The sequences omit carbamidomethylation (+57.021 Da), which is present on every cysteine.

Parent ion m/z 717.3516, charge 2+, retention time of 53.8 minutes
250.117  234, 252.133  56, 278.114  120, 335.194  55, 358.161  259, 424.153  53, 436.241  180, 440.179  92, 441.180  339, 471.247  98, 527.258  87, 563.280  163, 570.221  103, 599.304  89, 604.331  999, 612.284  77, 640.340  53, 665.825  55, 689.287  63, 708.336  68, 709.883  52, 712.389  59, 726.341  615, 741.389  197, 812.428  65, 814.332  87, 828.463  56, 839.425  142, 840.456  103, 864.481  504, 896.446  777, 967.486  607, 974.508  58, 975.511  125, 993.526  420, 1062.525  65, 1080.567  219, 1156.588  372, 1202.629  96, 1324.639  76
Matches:
1. NYYEFLPATSTK (high, 99%)
PTMs: none | Elemental formula: C67H96N14O21 | Monoisotopic mass: 1432.6874 Da | Error: +0.8 ppm | Share of listed intensity explained: 45% | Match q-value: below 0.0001 | Neutral mass: 1432.689 Da
Fragment annotation: a(2) 250.12 | b(2) 278.11 | y(3) 335.19 | b(3)-NH3 424.15 | y(4) 436.24 | int(YEF) 440.18 | b(3) 441.18 | b(4) 570.22 | y(6) 604.33 | y(8) 864.48 | y(9)-H2O 975.51 | y(9) 993.53 | y(10) 1156.59

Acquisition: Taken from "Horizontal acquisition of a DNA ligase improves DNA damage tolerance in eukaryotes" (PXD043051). Derived from Adineta vaga. Peptides were generated by digestion with trypsin. These spectra were measured on timsTOF Pro.